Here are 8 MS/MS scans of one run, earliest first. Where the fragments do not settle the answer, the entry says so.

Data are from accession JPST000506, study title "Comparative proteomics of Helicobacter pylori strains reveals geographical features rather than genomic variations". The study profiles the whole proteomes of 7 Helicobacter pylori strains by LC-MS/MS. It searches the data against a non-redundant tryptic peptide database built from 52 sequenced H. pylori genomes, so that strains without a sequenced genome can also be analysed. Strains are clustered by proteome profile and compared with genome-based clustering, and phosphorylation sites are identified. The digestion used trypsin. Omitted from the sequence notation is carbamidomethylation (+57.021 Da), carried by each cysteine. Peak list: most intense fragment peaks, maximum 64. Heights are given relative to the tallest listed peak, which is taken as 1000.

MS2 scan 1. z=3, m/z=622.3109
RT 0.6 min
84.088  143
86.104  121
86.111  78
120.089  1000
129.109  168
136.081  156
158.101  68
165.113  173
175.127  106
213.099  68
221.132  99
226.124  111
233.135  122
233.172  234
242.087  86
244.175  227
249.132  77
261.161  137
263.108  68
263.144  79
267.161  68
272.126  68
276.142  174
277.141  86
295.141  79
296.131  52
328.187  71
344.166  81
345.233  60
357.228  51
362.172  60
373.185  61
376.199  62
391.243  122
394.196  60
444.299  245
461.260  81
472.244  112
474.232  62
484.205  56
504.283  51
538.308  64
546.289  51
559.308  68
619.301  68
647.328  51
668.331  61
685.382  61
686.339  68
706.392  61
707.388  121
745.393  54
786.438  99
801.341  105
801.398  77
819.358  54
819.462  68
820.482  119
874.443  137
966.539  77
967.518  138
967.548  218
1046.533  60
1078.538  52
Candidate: EAFDKIDPYTFFFPK
Assignment confidence: fairly confident
Formula: C93H125N17O24
Cleavages seen: 7 of 14
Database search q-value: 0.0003
Residues whose order the peaks leave open: E1-K5, I6-D7, P8-Y9, P14-K15
Annotated peaks:
84.088  143 unknown
86.104  121 unknown
86.111  78 unknown
120.089  1000 unknown
129.109  168 unknown
136.081  156 unknown
158.101  68 unknown
165.113  173 unknown
175.127  106 unknown
213.099  68 unknown
221.132  99 unknown
226.124  111 unknown
233.135  122 unknown
233.172  234 unknown
242.087  86 unknown
244.175  227 y2
249.132  77 unknown
261.161  137 unknown
263.108  68 unknown
263.144  79 unknown
267.161  68 unknown
272.126  68 unknown
276.142  174 unknown
277.141  86 unknown
295.141  79 unknown
296.131  52 b5++
328.187  71 unknown
344.166  81 b6-NH3++
345.233  60 unknown
357.228  51 unknown
362.172  60 unknown
373.185  61 unknown
376.199  62 unknown
391.243  122 y3
394.196  60 unknown
444.299  245 unknown
461.260  81 unknown
472.244  112 unknown
474.232  62 unknown
484.205  56 unknown
504.283  51 unknown
538.308  64 y4
546.289  51 unknown
559.308  68 unknown
619.301  68 unknown
647.328  51 unknown
668.331  61 y5-NH3
685.382  61 y5
686.339  68 b6-H2O
706.392  61 unknown
707.388  121 unknown
745.393  54 unknown
786.438  99 y6
801.341  105 unknown
801.398  77 b7-H2O
819.358  54 b7
819.462  68 unknown
820.482  119 unknown
874.443  137 unknown
966.539  77 unknown
967.518  138 unknown
967.548  218 unknown
1046.533  60 y8
1078.538  52 unknown

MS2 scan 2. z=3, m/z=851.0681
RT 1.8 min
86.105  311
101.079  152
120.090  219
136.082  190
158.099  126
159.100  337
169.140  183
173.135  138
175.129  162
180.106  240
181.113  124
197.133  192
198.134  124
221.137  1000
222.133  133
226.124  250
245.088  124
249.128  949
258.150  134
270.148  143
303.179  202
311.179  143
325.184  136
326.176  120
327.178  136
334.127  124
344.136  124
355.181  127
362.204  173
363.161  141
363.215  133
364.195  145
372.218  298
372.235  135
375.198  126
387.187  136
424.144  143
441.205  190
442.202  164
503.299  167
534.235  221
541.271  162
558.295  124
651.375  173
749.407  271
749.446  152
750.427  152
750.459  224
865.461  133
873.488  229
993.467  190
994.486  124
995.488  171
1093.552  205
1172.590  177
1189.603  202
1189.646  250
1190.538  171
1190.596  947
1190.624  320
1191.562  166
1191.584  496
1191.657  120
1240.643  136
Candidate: SLWM[Oxidation]FEEQIELASALTQWPQK
Assignment confidence: tentative
Annotated peaks:
86.105  311 unknown
101.079  152 unknown
120.090  219 unknown
136.082  190 unknown
158.099  126 unknown
159.100  337 unknown
169.140  183 unknown
173.135  138 unknown
175.129  162 unknown
180.106  240 unknown
181.113  124 unknown
197.133  192 unknown
198.134  124 unknown
221.137  1000 unknown
222.133  133 unknown
226.124  250 unknown
245.088  124 unknown
249.128  949 unknown
258.150  134 y2-NH3
270.148  143 unknown
303.179  202 unknown
311.179  143 unknown
325.184  136 unknown
326.176  120 unknown
327.178  136 unknown
334.127  124 unknown
344.136  124 unknown
355.181  127 unknown
362.204  173 unknown
363.161  141 unknown
363.215  133 unknown
364.195  145 unknown
372.218  298 y3
372.235  135 unknown
375.198  126 unknown
387.187  136 unknown
424.144  143 unknown
441.205  190 unknown
442.202  164 unknown
503.299  167 unknown
534.235  221 b4
541.271  162 y4-NH3
558.295  124 y4
651.375  173 unknown
749.407  271 unknown
749.446  152 unknown
750.427  152 unknown
750.459  224 unknown
865.461  133 unknown
873.488  229 unknown
993.467  190 unknown
994.486  124 unknown
995.488  171 unknown
1093.552  205 unknown
1172.590  177 unknown
1189.603  202 unknown
1189.646  250 unknown
1190.538  171 unknown
1190.596  947 unknown
1190.624  320 unknown
1191.562  166 unknown
1191.584  496 unknown
1191.657  120 unknown
1240.643  136 unknown

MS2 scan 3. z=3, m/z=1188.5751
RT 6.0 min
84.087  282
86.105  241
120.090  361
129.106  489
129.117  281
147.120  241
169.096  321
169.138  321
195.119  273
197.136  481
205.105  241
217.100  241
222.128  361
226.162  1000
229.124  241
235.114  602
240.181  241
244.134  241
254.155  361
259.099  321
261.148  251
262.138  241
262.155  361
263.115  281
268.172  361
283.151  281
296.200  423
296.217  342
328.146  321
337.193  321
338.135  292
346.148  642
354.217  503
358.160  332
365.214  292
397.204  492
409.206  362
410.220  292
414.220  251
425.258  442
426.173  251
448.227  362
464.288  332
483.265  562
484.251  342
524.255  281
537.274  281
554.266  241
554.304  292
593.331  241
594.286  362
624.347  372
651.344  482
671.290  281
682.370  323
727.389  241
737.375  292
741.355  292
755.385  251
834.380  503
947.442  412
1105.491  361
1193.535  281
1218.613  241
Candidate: EEPKEEPAPVVEEKPAVESGTIIASIYFDFDK
Assignment confidence: fairly confident
Formula: C162H247N35O55
Cleavages seen: 10 of 31
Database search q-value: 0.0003
Residues whose order the peaks leave open: P3-K4, E5-I22, A24-S25, D31-K32
Annotated peaks:
84.087  282 unknown
86.105  241 unknown
120.090  361 unknown
129.106  489 unknown
129.117  281 unknown
147.120  241 unknown
169.096  321 unknown
169.138  321 unknown
195.119  273 unknown
197.136  481 unknown
205.105  241 y3++
217.100  241 unknown
222.128  361 unknown
226.162  1000 unknown
229.124  241 unknown
235.114  602 unknown
240.181  241 unknown
244.134  241 y2-H2O
254.155  361 unknown
259.099  321 b2
261.148  251 unknown
262.138  241 y2
262.155  361 unknown
263.115  281 unknown
268.172  361 unknown
283.151  281 unknown
296.200  423 int. PVV
296.217  342 unknown
328.146  321 a3
337.193  321 unknown
338.135  292 b3-H2O
346.148  642 unknown
354.217  503 unknown
358.160  332 int. VEE
365.214  292 int. PAPV
397.204  492 int. PAVE
409.206  362 y3
410.220  292 unknown
414.220  251 unknown
425.258  442 unknown
426.173  251 unknown
448.227  362 unknown
464.288  332 int. PAPVV
483.265  562 unknown
484.251  342 b4
524.255  281 y4
537.274  281 unknown
554.266  241 unknown
554.304  292 unknown
593.331  241 int. PAPVVE
594.286  362 b11-H2O++
624.347  372 unknown
651.344  482 unknown
671.290  281 y5
682.370  323 int. PVVEEK
727.389  241 unknown
737.375  292 unknown
741.355  292 unknown
755.385  251 unknown
834.380  503 y6
947.442  412 y7
1105.491  361 y9
1193.535  281 unknown
1218.613  241 y10

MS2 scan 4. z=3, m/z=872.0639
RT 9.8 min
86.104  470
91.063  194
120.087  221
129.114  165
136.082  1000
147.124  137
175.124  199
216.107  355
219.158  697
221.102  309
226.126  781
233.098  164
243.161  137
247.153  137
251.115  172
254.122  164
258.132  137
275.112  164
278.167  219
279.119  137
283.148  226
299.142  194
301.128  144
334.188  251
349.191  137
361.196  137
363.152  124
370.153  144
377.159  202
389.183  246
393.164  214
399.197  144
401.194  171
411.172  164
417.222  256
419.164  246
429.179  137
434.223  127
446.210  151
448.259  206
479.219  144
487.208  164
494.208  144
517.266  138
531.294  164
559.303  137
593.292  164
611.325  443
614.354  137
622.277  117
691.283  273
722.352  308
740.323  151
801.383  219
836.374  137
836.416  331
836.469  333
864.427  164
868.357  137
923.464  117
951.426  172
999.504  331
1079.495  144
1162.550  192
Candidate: FVTNMFYEGYSIYYPQYGLMK
Assignment confidence: fairly confident
Formula: C126H172N24O33S2
Cleavages seen: 8 of 20
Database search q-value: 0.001
Residues whose order the peaks leave open: F1-V2, T3-M5, Y7-I12, P15-Q16, G18-K21
Annotated peaks:
86.104  470 unknown
91.063  194 unknown
120.087  221 unknown
129.114  165 unknown
136.082  1000 unknown
147.124  137 unknown
175.124  199 unknown
216.107  355 unknown
219.158  697 a2
221.102  309 unknown
226.126  781 unknown
233.098  164 unknown
243.161  137 unknown
247.153  137 b2
251.115  172 unknown
254.122  164 unknown
258.132  137 unknown
275.112  164 unknown
278.167  219 unknown
279.119  137 unknown
283.148  226 unknown
299.142  194 unknown
301.128  144 unknown
334.188  251 unknown
349.191  137 unknown
361.196  137 unknown
363.152  124 unknown
370.153  144 unknown
377.159  202 unknown
389.183  246 int. YPQ
393.164  214 int. NMF
399.197  144 unknown
401.194  171 unknown
411.172  164 unknown
417.222  256 unknown
419.164  246 unknown
429.179  137 unknown
434.223  127 unknown
446.210  151 int. VTNM
448.259  206 y4
479.219  144 unknown
487.208  164 unknown
494.208  144 int. TNMF
517.266  138 unknown
531.294  164 unknown
559.303  137 unknown
593.292  164 b5
611.325  443 y5
614.354  137 unknown
622.277  117 unknown
691.283  273 unknown
722.352  308 b6-H2O
740.323  151 b6
801.383  219 unknown
836.374  137 unknown
836.416  331 y7
836.469  333 unknown
864.427  164 unknown
868.357  137 unknown
923.464  117 unknown
951.426  172 unknown
999.504  331 y8
1079.495  144 unknown
1162.550  192 y9

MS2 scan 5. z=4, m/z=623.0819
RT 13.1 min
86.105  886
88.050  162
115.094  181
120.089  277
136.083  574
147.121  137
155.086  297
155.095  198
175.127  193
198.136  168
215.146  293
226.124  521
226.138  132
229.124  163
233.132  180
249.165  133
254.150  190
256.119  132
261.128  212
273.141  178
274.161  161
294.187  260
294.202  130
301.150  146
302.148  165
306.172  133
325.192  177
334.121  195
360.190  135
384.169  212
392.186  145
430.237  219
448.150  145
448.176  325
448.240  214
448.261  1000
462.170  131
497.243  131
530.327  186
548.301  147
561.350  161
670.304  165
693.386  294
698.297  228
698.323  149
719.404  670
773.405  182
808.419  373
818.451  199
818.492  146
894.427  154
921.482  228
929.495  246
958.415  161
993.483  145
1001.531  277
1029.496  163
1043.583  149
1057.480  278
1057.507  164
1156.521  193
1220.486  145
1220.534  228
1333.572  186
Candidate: NWM[Oxidation]IHPYVYLIPQVGTLPGFK
Assignment confidence: confident
Formula: C121H177N27O28S
Cleavages seen: 11 of 20
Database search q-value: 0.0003
From protein: Outer membrane beta-barrel protein HofC (hofC, A0A0T6M6C4)
Residues whose order the peaks leave open: N1-M3, I4-H5, P6-Y7, P12-Q13, G15-T16, P18-G19, F20-K21
Annotated peaks:
86.105  886 unknown
88.050  162 unknown
115.094  181 unknown
120.089  277 unknown
136.083  574 unknown
147.121  137 unknown
155.086  297 unknown
155.095  198 unknown
175.127  193 unknown
198.136  168 unknown
215.146  293 unknown
226.124  521 unknown
226.138  132 unknown
229.124  163 unknown
233.132  180 unknown
249.165  133 unknown
254.150  190 unknown
256.119  132 unknown
261.128  212 unknown
273.141  178 a2
274.161  161 unknown
294.187  260 y2
294.202  130 unknown
301.150  146 unknown
302.148  165 int. PGF
306.172  133 unknown
325.192  177 unknown
334.121  195 unknown
360.190  135 int. PYV
384.169  212 b3-CH4SO
392.186  145 unknown
430.237  219 y4-H2O
448.150  145 unknown
448.176  325 b3
448.240  214 unknown
448.261  1000 y4
462.170  131 unknown
497.243  131 b4-CH4SO
530.327  186 unknown
548.301  147 unknown
561.350  161 y5
670.304  165 a5
693.386  294 unknown
698.297  228 b5
698.323  149 unknown
719.404  670 y7
773.405  182 unknown
808.419  373 unknown
818.451  199 unknown
818.492  146 y8
894.427  154 b7-CH4SO
921.482  228 unknown
929.495  246 y9-NH3
958.415  161 b7
993.483  145 b8-CH4SO
1001.531  277 unknown
1029.496  163 a8
1043.583  149 y10
1057.480  278 b8
1057.507  164 unknown
1156.521  193 unknown
1220.486  145 unknown
1220.534  228 b9
1333.572  186 unknown
Likely interfering peptide: M[Oxidation]ADQISDAVLDYIIER, 3+, precursor 623.31. Ions: b4 462.170, y4 530.327, y5 693.386, y6 808.419

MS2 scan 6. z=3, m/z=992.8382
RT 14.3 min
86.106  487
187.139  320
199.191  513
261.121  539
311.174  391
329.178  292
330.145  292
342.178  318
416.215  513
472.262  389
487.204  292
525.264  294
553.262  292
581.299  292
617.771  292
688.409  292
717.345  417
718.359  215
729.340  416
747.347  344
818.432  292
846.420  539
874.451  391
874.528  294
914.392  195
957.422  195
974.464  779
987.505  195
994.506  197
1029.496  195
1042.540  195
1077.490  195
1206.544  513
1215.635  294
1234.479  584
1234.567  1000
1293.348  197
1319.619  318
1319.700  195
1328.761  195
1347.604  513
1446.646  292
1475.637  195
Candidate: IRSDMGSVQMELVTTINNISVTQVNVK
Assignment confidence: fairly confident
Formula: C125H218N36O43S2
Cleavages seen: 11 of 26
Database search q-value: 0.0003
From protein: Flagellin B (flaB, Q07911)
Residues whose order the peaks leave open: I1-D4, M5-S7, V13-T15, N17-I19, S20-V21, T22-K27
Annotated peaks:
86.106  487 unknown
187.139  320 unknown
199.191  513 unknown
261.121  539 unknown
311.174  391 int. TIN-H2O
329.178  292 int. TIN
330.145  292 unknown
342.178  318 int. INN
416.215  513 int. SVTQ
472.262  389 b4
487.204  292 unknown
525.264  294 unknown
553.262  292 b10++
581.299  292 unknown
617.771  292 b11++
688.409  292 y6
717.345  417 unknown
718.359  215 unknown
729.340  416 b7-H2O
747.347  344 b7
818.432  292 a8
846.420  539 b8
874.451  391 unknown
874.528  294 y8
914.392  195 unknown
957.422  195 b9-NH3
974.464  779 b9
987.505  195 unknown
994.506  197 unknown
1029.496  195 unknown
1042.540  195 unknown
1077.490  195 unknown
1206.544  513 unknown
1215.635  294 y11
1234.479  584 unknown
1234.567  1000 b11
1293.348  197 unknown
1319.619  318 unknown
1319.700  195 unknown
1328.761  195 y12
1347.604  513 b12
1446.646  292 unknown
1475.637  195 unknown

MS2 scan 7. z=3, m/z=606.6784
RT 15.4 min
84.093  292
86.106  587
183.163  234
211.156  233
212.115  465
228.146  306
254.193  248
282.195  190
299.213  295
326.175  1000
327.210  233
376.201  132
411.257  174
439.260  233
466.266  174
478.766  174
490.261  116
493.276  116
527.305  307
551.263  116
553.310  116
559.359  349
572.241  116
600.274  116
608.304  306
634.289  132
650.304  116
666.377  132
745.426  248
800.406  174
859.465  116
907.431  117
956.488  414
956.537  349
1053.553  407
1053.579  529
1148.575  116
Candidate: IGGVPLDLPPNWLEGLK
Assignment confidence: fairly confident
Formula: C86H136N20O23
Cleavages seen: 7 of 16
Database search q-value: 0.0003
From protein: NADH-quinone oxidoreductase subunit D (nuoD, O25853)
Residues whose order the peaks leave open: I1-G3, P5-L8, L13-K17
Annotated peaks:
84.093  292 unknown
86.106  587 unknown
183.163  234 unknown
211.156  233 unknown
212.115  465 unknown
228.146  306 b3
254.193  248 unknown
282.195  190 unknown
299.213  295 y3-H2O
326.175  1000 int. PLD
327.210  233 b4
376.201  132 unknown
411.257  174 unknown
439.260  233 int. PLDL
466.266  174 unknown
478.766  174 y8++
490.261  116 unknown
493.276  116 unknown
527.305  307 y9++
551.263  116 unknown
553.310  116 unknown
559.359  349 y5
572.241  116 unknown
600.274  116 unknown
608.304  306 unknown
634.289  132 unknown
650.304  116 unknown
666.377  132 unknown
745.426  248 y6
800.406  174 unknown
859.465  116 y7
907.431  117 unknown
956.488  414 unknown
956.537  349 y8
1053.553  407 unknown
1053.579  529 y9
1148.575  116 unknown

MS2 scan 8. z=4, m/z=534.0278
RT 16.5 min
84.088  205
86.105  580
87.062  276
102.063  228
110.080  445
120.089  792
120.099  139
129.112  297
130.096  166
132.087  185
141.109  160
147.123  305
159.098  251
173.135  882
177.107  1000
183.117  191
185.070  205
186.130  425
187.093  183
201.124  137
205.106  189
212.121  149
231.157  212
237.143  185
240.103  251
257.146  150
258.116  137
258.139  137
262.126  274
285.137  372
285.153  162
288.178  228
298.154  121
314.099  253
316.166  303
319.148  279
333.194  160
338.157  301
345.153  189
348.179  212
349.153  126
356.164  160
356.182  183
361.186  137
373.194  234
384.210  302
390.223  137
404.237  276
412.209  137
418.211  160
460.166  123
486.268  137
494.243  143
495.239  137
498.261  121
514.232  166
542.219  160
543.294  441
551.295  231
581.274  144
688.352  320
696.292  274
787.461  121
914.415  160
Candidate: GFNVIGVSIDSEQVHFAWK
Assignment confidence: fairly confident
Formula: C99H145N25O28
Cleavages seen: 8 of 18
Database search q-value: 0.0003
From protein: Alkyl hydroperoxide reductase C (ahpC, P21762)
Residues whose order the peaks leave open: G1-F2, I5-Q13, W18-K19
Annotated peaks:
84.088  205 unknown
86.105  580 unknown
87.062  276 unknown
102.063  228 unknown
110.080  445 unknown
120.089  792 unknown
120.099  139 unknown
129.112  297 unknown
130.096  166 unknown
132.087  185 unknown
141.109  160 unknown
147.123  305 unknown
159.098  251 unknown
173.135  882 unknown
177.107  1000 a2
183.117  191 unknown
185.070  205 unknown
186.130  425 unknown
187.093  183 b2-H2O
201.124  137 unknown
205.106  189 b2
212.121  149 unknown
231.157  212 unknown
237.143  185 unknown
240.103  251 unknown
257.146  150 unknown
258.116  137 unknown
258.139  137 unknown
262.126  274 unknown
285.137  372 unknown
285.153  162 unknown
288.178  228 unknown
298.154  121 unknown
314.099  253 unknown
316.166  303 y2-NH3
319.148  279 b3
333.194  160 y2
338.157  301 unknown
345.153  189 unknown
348.179  212 unknown
349.153  126 unknown
356.164  160 unknown
356.182  183 unknown
361.186  137 unknown
373.194  234 unknown
384.210  302 unknown
390.223  137 unknown
404.237  276 y3
412.209  137 unknown
418.211  160 b4
460.166  123 unknown
486.268  137 unknown
494.243  143 unknown
495.239  137 unknown
498.261  121 unknown
514.232  166 unknown
542.219  160 unknown
543.294  441 unknown
551.295  231 y4
581.274  144 unknown
688.352  320 y5
696.292  274 unknown
787.461  121 y6
914.415  160 unknown